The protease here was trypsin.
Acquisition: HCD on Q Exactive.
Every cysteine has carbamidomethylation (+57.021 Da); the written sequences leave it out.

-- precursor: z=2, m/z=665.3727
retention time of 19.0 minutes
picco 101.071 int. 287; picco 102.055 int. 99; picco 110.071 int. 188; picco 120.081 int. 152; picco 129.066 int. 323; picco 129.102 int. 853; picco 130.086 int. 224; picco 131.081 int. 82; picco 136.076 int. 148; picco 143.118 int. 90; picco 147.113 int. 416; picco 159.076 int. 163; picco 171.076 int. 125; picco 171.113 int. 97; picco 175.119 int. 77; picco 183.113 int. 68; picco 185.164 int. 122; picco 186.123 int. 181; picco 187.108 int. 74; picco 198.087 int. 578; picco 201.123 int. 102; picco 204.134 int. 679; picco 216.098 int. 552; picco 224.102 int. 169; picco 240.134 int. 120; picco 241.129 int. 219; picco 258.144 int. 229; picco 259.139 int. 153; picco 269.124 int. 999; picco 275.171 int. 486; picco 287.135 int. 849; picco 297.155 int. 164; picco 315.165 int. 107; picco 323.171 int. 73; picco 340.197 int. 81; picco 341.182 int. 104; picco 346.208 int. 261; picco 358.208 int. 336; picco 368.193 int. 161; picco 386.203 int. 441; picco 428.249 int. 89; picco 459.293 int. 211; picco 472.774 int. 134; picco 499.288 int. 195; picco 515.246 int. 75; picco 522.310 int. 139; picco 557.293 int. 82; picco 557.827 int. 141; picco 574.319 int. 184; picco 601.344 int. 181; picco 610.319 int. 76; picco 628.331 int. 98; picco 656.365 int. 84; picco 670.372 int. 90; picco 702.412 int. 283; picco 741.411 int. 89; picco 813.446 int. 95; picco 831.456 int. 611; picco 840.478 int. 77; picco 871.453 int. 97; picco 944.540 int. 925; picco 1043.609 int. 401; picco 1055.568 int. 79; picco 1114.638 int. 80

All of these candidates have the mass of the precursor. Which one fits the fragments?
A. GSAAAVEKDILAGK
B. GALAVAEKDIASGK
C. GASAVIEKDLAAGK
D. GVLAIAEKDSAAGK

Answer: C

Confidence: near certain
Explained peaks:
147.113,y1
204.134,y2
275.171,y3
346.208,y4
459.293,y5
574.319,y6
702.412,y7
831.456,y8
944.540,y9
472.774,y9^2
1043.609,y10
522.310,y10^2
1114.638,y11
557.827,y11^2
601.344,y12^2
129.066,b2
216.098,b3
287.135,b4
386.203,b5
499.288,b6
628.331,b7
871.453,b9
1055.568,b11
129.102,y1-18
130.086,y1-17
186.123,y2-18
187.108,y2-17
258.144,y3-17
557.293,y6-17
813.446,y8-18
198.087,b3-18
269.124,b4-18
368.193,b5-18
610.319,b7-18
101.071,a2
259.139,a4
358.208,a5
656.365,prec-18^2
131.081,internal AS-28
143.118,internal AV-28
159.076,internal AS
171.113,internal AV
428.249,internal KDLA
102.055,Imm-E